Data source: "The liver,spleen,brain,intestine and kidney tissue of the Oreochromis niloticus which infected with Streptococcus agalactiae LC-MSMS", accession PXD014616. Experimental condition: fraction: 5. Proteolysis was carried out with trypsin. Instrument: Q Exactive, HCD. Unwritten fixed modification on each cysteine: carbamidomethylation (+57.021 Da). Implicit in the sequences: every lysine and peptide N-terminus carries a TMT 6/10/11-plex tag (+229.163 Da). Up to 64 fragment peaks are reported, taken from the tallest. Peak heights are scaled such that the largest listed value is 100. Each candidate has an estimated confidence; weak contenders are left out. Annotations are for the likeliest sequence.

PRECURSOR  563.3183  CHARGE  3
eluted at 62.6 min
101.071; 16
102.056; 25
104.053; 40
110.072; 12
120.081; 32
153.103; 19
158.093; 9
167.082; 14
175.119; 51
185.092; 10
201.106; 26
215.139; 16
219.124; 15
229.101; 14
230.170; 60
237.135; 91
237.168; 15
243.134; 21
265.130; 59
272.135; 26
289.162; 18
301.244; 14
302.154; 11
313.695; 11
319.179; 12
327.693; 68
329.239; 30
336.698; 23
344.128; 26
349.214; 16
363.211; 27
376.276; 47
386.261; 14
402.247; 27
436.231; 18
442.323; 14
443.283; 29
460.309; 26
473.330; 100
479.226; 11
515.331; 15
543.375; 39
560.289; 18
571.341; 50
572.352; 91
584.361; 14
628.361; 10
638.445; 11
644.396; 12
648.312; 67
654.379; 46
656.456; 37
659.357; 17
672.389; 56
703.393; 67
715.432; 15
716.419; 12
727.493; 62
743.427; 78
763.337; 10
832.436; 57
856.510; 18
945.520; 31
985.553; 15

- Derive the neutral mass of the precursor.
  Taking the proton mass 1.00728 off the m/z and then multiplying by 3 gives 1686.933 Da.

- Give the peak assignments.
  175.119: y_1, 289.162: y_2, 402.247: y_3, 515.331: y_4, 572.352: y_5, 703.393: y_6, 832.436: y_7, 945.520: y_8, 329.239: b_1, 386.261: b_2, 443.283: b_3, 571.341: b_4, 672.389: b_5, 743.427: b_6, 856.510: b_7, 985.553: b_8, 158.093: y_1-17, 272.135: y_2-17, 654.379: b_5-18, 301.244: a_1, 644.396: a_5, 715.432: a_6, 302.154: internal-MGL, 101.071: imm. Q, 102.056: imm. E, 104.053: imm. M, 230.170: intact tag

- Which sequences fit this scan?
  #1 VGGQTALEMGLINR, 99%